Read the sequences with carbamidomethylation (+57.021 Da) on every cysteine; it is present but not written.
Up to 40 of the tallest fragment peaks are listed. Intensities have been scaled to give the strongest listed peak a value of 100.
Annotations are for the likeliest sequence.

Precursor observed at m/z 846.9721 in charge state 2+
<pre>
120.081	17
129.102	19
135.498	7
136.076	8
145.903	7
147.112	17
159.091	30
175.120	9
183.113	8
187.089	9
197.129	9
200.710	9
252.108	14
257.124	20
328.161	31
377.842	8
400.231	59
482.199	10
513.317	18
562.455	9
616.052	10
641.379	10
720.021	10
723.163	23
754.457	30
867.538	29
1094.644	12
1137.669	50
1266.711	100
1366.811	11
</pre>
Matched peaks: [(175.120, "y1"), (400.231, "y4"), (513.317, "y5"), (641.379, "y6"), (754.457, "y7"), (867.538, "y8"), (1137.669, "y11"), (1266.711, "y12"), (257.124, "b3"), (328.161, "b4")]
ID: AANAVEGNVILQLPAGR
Posterior probability: 99%
Modifications: none; Error: -1.3 ppm; Bonds covered: 10 of 16; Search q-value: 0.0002; Source protein: Pectate lyase superfamily protein domain-containing protein (SAMN05444388_11268, A0A1M5TWR4); Species: Flavobacterium johnsoniae; Neutral mass: 1691.930 Da; Order not fixed by the main ion series: A1-N3, G7-V9, P14-G16

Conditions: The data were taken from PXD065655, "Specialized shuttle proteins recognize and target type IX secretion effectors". The sample was prepared from Flavobacterium johnsoniae. The proteins underwent trypsin digestion. Acquisition was done on Q Exactive Plus. Where isotope peaks gave a fragment's charge, it was converted to its singly charged m/z.